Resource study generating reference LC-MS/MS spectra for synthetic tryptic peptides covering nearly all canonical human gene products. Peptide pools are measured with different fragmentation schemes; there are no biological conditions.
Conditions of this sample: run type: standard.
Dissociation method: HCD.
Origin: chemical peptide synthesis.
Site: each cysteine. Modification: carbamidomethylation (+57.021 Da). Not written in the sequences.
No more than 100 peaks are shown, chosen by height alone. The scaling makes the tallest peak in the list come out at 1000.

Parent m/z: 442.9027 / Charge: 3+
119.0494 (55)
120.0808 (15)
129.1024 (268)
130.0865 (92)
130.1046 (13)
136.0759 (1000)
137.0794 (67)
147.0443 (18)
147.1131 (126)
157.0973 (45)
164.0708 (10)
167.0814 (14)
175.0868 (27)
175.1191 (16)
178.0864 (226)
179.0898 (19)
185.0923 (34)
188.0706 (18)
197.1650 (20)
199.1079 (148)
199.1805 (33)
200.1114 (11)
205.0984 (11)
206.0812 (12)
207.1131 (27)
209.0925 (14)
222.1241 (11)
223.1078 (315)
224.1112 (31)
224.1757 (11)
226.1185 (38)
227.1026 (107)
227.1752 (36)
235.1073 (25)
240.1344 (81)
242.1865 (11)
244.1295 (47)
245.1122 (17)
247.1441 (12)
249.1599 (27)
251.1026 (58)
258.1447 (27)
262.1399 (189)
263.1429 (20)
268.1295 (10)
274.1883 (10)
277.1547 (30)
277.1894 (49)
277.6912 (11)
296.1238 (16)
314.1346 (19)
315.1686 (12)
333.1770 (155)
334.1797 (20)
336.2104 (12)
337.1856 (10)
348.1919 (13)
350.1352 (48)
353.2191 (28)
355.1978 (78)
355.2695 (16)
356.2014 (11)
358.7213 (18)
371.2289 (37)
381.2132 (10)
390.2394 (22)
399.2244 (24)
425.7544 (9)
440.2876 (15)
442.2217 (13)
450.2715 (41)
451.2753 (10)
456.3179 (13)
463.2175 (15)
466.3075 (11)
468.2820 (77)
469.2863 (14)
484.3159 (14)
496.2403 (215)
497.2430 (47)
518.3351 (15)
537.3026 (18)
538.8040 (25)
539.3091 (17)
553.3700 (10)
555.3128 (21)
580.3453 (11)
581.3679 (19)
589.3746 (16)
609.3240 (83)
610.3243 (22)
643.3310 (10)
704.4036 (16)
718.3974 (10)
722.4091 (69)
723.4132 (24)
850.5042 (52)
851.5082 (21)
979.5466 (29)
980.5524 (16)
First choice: YSPEKLIYADK [99%]
Modified residues: none
Formula: C62H95N13O19
Theoretical neutral mass: 1325.6867 Da
Share of listed intensity explained: 83%
Backbone bonds with an ion: 9 of 10
Annotated peaks: 147.1131 (y1); 262.1399 (y2); 333.1770 (y3); 496.2403 (y4); 609.3240 (y5); 722.4091 (y6); 850.5042 (y7); 425.7544 (y7++); 979.5466 (y8); 538.8040 (y9++); 251.1026 (b2); 129.1024 (y1-H2O); 130.0865 (y1-NH3); 244.1295 (y2-H2O); 245.1122 (y2-NH3); 315.1686 (y3-H2O); 704.4036 (y6-H2O); 223.1078 (a2); 157.0973 (internal-SP-CO); 167.0814 (internal-SP-H2O); 185.0923 (internal-SP); 199.1079 (internal-PE-CO); 199.1805 (internal-LI-CO); 207.1131 (internal-YA-CO); 209.0925 (internal-PE-H2O); 227.1026 (internal-PE); 227.1752 (internal-LI); 235.1073 (internal-YA); 240.1344 (internal-EK-H2O); 242.1865 (internal-KL); 249.1599 (internal-IY-CO); 258.1447 (internal-EK); 277.1547 (internal-IY); 296.1238 (internal-SPE-H2O); 314.1346 (internal-SPE); 337.1856 (internal-PEK-H2O); 348.1919 (internal-IYA); 350.1352 (internal-YAD); 353.2191 (internal-EKL-H2O); 355.1978 (internal-PEK); 355.2695 (internal-KLI); 371.2289 (internal-EKL); 390.2394 (internal-LIY); 463.2175 (internal-IYAD); 468.2820 (internal-PEKL); 484.3159 (internal-EKLI); 518.3351 (internal-KLIY); 581.3679 (internal-PEKLI); 136.0759 (imm(Y)); 130.1046 (y1-H2O M+1); 137.0794 (imm(Y) M+1); 200.1114 (internal-PE-CO M+1); 224.1112 (a2 M+1); 263.1429 (y2 M+1); 334.1797 (y3 M+1); 356.2014 (internal-PEK M+1); 469.2863 (internal-PEKL M+1); 497.2430 (y4 M+1); 539.3091 (y9++ M+1); 610.3243 (y5 M+1); 723.4132 (y6 M+1); 851.5082 (y7 M+1); 980.5524 (y8 M+1)